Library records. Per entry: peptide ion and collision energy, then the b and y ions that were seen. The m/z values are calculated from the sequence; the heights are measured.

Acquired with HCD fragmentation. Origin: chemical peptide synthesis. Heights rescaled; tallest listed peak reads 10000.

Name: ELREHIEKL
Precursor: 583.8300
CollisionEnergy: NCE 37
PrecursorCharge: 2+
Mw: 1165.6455
masses: [665.337, 907.463, 260.197, 778.421, 333.172, 454.235, 528.278, 399.235, 924.526, 389.714, 389.239, 518.283, 243.134]
heights: [10000, 4800, 3301, 3301, 2300, 1300, 1300, 900, 900, 800, 700, 600, 400]
ion: ["b5", "b7", "y2", "b6", "b5²⁺", "b7²⁺", "b4", "b3", "y7", "b6²⁺", "y3", "b8²⁺", "b2"]

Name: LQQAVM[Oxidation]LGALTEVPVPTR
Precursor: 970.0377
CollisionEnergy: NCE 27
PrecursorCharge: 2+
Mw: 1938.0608
masses: [569.341, 1139.642, 373.219, 1399.761, 898.499, 1252.726, 242.150, 1011.583, 668.409, 441.246, 370.208, 540.314, 687.349, 800.433, 797.452, 1082.620, 1498.830, 849.466, 928.492, 1041.576, 1569.867, 1370.735, 175.119, 857.455, 913.496, 1697.925, 472.288, 1271.666, 1142.624, 1566.856, 276.167, 700.384, 749.919, 785.437]
heights: [10000, 7202, 5698, 3799, 3701, 2800, 2700, 2700, 2600, 2500, 2300, 2100, 1899, 1899, 1600, 1600, 1400, 1200, 1200, 1100, 1100, 800, 600, 600, 500, 500, 400, 400, 300, 200, 100, 100, 100, 100]
ion: ["y5", "y11", "y3", "y13", "y8", "y12", "b2", "y9", "y6", "b4", "b3", "b5", "b6", "b7", "y7", "y10", "y14", "y16²⁺", "b9", "b10", "y15", "b13", "y1", "b8", "y17²⁺", "y16", "y4", "b12", "b11", "b15", "y2", "y13²⁺", "y14²⁺", "y15²⁺"]

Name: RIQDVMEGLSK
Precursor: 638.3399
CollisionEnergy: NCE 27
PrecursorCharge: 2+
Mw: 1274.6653
masses: [234.145, 929.451, 1042.535, 1129.567, 513.278, 872.429, 147.113, 404.250, 763.402]
heights: [10000, 10000, 10000, 10000, 6665, 6665, 3333, 3333, 3333]
ion: ["y2", "b8", "b9", "b10", "b4", "b7", "y1", "y4", "y7"]